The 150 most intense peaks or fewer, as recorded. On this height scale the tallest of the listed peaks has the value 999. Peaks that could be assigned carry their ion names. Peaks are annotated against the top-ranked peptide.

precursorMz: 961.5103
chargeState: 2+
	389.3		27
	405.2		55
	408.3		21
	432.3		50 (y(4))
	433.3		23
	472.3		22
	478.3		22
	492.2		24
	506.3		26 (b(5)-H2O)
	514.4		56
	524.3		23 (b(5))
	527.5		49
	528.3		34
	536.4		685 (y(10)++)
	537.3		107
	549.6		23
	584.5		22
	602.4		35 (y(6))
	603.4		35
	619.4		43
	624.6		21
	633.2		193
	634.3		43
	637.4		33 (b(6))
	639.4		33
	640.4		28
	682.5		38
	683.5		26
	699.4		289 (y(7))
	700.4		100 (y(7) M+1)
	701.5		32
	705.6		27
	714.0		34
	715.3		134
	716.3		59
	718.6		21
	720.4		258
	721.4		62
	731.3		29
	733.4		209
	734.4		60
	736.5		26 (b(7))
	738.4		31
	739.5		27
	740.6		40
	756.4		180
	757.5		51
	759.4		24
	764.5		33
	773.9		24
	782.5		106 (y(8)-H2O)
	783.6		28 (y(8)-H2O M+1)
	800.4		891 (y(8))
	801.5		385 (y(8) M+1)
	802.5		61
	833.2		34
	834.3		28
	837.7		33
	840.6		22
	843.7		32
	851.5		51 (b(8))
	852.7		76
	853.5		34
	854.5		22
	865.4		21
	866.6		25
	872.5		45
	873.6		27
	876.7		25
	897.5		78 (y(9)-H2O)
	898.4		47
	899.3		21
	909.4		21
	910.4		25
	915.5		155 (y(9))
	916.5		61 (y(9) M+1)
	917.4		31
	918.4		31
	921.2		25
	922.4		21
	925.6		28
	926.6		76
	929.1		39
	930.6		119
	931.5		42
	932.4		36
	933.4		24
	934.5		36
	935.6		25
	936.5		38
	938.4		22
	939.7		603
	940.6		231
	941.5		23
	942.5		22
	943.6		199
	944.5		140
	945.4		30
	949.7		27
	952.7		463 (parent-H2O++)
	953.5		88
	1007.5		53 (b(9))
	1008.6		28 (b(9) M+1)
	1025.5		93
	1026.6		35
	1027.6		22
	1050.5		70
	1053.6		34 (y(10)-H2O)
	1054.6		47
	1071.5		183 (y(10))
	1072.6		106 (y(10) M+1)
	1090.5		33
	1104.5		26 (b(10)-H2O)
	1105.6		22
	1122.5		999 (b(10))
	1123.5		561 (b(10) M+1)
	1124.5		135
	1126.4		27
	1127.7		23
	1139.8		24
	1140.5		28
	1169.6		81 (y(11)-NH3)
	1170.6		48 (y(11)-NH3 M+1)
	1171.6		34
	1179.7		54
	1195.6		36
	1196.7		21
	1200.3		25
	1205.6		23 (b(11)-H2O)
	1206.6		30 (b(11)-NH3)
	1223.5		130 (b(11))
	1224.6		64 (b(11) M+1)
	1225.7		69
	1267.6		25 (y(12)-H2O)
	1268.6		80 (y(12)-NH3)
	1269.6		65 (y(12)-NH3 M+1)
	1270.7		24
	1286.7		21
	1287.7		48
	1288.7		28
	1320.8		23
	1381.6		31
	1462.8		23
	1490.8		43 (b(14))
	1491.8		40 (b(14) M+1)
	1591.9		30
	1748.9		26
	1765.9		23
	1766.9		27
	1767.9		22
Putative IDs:
1. AFTGFIVDRDTPGITVGR (secure)
Mods: none; Calculated mass: 1921.0058 Da; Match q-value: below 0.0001; Source protein: Medium-chain specific acyl-CoA dehydrogenase, mitochondrial (A0A8W8KTG8); Taxon: Magallana gigas; Precursor neutral mass: 1921.006 Da

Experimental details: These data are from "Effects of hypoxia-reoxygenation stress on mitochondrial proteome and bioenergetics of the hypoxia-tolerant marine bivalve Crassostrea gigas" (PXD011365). The sample material stems from Magallana gigas. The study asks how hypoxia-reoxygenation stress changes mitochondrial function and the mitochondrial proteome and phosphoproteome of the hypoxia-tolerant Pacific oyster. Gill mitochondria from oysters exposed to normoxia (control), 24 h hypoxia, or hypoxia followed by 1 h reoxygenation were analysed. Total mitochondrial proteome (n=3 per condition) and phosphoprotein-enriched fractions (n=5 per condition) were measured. Sample conditions: material: gill mitochondria; extract: phosphoprotein-enriched mitochondrial proteins. Protein digestion was performed with trypsin. MS2 resolution: low (0.5 m/z tolerance).